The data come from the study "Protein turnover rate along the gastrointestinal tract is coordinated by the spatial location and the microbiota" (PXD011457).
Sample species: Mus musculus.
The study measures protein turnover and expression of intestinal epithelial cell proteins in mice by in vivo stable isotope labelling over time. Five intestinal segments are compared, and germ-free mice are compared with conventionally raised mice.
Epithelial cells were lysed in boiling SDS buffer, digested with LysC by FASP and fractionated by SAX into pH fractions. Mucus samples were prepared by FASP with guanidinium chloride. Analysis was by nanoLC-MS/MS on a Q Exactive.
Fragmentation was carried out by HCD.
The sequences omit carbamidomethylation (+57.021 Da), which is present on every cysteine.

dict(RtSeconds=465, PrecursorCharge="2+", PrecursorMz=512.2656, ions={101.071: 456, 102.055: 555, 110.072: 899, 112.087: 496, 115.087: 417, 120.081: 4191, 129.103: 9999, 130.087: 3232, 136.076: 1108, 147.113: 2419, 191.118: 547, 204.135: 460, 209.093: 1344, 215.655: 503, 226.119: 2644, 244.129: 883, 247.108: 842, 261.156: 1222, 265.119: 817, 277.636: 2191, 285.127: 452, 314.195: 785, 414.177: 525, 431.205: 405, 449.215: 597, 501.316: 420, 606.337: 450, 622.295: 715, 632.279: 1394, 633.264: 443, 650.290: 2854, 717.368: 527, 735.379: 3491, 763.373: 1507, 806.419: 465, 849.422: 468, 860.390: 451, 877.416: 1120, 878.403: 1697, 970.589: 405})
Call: EYRSNLNK, firm
Modifications: none; Calculated monoisotopic mass: 1022.5145 Da; Error: +2.1 ppm; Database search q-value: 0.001; From protein: PSME3-interacting protein (Psme3ip1, Q91WE2); Taxon: Mus musculus; Measured neutral mass: 1022.517 Da; Order not fixed by the main ion series: E1-R3, S4-N5
Annotated peaks: 147.113 -> y1, 261.156 -> y2, 449.215 -> b3, 650.290 -> b5, 763.373 -> b6, 877.416 -> b7, 129.103 -> y1-H2O, 130.087 -> y1-NH3, 244.129 -> y2-NH3, 431.205 -> b3-H2O, 632.279 -> b5-H2O, 633.264 -> b5-NH3, 860.390 -> b7-NH3, 102.055 -> a1, 265.119 -> a2, 622.295 -> a5, 735.379 -> a6, 849.422 -> a7, 112.087 -> R-NH3 immonium, 136.076 -> Y immonium